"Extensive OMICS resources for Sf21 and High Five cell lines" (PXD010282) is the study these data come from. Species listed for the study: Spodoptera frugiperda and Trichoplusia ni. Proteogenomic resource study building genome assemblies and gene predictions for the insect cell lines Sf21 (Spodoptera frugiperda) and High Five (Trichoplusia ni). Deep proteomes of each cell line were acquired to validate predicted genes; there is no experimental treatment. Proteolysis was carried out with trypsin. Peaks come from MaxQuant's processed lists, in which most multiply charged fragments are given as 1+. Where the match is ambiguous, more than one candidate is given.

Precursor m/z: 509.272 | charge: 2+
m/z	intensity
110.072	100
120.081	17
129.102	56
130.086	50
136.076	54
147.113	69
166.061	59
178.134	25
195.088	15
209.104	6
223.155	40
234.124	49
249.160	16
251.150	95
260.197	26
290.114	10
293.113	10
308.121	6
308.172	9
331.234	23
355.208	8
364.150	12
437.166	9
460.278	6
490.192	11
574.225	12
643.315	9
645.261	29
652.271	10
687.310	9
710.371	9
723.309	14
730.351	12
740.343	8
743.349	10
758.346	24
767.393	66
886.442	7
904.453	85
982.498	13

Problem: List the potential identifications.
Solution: LHGSYEALK
Probability: 99%
Runners-up: none

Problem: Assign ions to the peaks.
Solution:
mz,ion
110.072,immonium H
129.102,y1-H2O
130.086,y1-NH3
136.076,immonium Y
147.113,y1
195.088,int(HG)
223.155,a2
251.150,b2
260.197,y2
293.113,int(YE)
308.172,b3
331.234,y3
364.150,int(YEA)
437.166,int(GSYE)
460.278,y4
687.310,b6
710.371,y6
730.351,a7
740.343,b7-H2O
758.346,b7
767.393,y7
886.442,y8-H2O
904.453,y8